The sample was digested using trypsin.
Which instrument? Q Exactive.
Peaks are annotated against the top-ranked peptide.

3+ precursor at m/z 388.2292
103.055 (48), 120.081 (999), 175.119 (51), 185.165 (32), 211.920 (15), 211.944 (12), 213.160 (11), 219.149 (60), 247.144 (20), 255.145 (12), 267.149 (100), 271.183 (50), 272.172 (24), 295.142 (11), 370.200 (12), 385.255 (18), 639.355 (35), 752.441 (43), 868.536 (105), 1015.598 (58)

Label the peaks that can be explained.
{"175.119": "y1 +R", "272.172": "y2 +P", "385.255": "y3 +L", "271.183": "y4(2+) +R", "868.536": "y7 +VLD", "1015.598": "y8 +F", "295.142": "b2 +FF", "255.145": "y2-NH3", "639.355": "y5-NH3", "752.441": "y6-NH3", "267.149": "a2", "185.165": "internal VL-CO", "213.160": "internal VL", "219.149": "internal FV-CO", "247.144": "internal FV", "120.081": "imm F"}

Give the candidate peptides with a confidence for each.
FFVLDRLPR [99%]